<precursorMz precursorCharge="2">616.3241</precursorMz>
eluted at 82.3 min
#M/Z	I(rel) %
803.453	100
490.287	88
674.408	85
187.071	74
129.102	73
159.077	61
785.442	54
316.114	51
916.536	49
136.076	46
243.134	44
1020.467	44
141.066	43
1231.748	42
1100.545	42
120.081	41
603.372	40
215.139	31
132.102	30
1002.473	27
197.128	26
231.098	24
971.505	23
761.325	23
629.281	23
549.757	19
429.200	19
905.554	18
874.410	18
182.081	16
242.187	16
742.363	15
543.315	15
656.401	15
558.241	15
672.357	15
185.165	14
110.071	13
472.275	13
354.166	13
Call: GEELEALKTEL
Estimated confidence: 99%
Chemical formula: C53H90N12O21
Matched intensity: 62%
Cleavages seen: 8 of 10
Neutral mass: 1230.634 Da
Residues the ladder does not order: G1-E2, K8-T9
Annotation:
  132.10 y1
  490.29 y4
  603.37 y5
  674.41 y6
  803.45 y7
  916.54 y8
  187.07 b2
  316.11 b3
  429.20 b4
  558.24 b5
  629.28 b6
  742.36 b7
  971.51 b9
  1100.55 b10
  243.13 y2-H2O
  472.28 y4-H2O
  656.40 y6-H2O
  785.44 y7-H2O
  159.08 a2
  231.10 TE internal
  242.19 LK internal

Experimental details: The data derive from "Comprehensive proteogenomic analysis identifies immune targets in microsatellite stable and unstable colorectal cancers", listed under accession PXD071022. Organism of origin: Homo sapiens. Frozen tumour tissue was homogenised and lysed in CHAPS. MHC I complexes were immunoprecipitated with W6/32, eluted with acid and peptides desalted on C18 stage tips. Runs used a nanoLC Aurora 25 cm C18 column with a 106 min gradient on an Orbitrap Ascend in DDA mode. Sample conditions: material: primary tumor tissue (colon); clinical group: colorectal adenocarcinoma; extract: HLA class I peptides (W6/32 immunoprecipitation). No protease step here; the peptides were measured undigested. MS instrument: Orbitrap Ascend.